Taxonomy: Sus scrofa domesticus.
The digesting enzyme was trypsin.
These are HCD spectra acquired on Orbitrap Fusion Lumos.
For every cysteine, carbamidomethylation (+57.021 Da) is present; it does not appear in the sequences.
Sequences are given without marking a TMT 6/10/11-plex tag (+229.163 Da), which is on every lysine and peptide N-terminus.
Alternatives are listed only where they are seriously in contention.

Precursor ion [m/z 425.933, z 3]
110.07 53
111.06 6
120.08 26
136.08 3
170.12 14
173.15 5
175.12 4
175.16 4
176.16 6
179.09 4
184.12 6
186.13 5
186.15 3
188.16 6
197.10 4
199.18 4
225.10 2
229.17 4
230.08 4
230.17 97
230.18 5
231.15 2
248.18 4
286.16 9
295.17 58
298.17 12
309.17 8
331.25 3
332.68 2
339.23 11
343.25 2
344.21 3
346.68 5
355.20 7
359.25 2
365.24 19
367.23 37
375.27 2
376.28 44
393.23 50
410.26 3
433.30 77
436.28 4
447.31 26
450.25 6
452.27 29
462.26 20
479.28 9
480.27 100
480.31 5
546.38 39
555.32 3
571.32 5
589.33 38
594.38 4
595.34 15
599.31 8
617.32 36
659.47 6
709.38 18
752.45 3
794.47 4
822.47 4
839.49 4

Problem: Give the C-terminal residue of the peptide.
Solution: Lysine, symbol K.

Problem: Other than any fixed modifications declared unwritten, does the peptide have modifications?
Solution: Negative.

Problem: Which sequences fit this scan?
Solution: YSHLIGK
Confidence in the match: high, 98%

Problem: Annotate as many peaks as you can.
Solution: H immonium 110.07; Y immonium 136.08; internal SH-CO 197.10; internal SH 225.10; intact tag 230.17; b3^2+ 309.17; y1-NH3 359.25; a1 365.24; y1 376.28; b1 393.23; y2 433.30; a2 452.27; b2-H2O 462.26; b2 480.27; y3 546.38; a3 589.33; b3-H2O 599.31; b3 617.32; y4 659.47

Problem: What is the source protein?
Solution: Sperm associated antigen 7 (SPAG7, A0A8W4F9C5), residues 216 to 222.

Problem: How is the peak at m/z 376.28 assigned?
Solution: The ion y1 gives the peak at m/z 376.28; it corresponds to the last residue (K), charge 1+.